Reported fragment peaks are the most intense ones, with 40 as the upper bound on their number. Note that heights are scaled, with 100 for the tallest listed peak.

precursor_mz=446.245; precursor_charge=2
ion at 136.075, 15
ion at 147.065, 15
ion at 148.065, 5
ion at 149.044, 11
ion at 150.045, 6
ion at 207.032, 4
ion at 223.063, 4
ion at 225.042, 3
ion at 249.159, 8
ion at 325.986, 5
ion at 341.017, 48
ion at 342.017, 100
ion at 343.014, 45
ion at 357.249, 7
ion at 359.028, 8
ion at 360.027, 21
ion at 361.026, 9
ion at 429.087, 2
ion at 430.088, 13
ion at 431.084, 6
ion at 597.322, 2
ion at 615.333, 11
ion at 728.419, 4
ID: YIEEPIK
Reliability: high
Next best: none in contention
Mods: none | Share of listed intensity explained: 13% | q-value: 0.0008 | Protein match: ATP-dependent RNA helicase SrmB (srmB, P21507) | Position in protein: 366-372 | Protein's organism: Escherichia coli | Precursor neutral mass: 890.475 Da
Peaks accounted for:
357.249	y3 +PIK
615.333	y5 +EE
728.419	y6 +I
597.322	y5-18
249.159	a2
136.075	immonium Y

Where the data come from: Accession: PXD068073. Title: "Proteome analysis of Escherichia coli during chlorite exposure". The sample is from Escherichia coli. The digesting enzyme was trypsin. Spectra from Orbitrap Astral.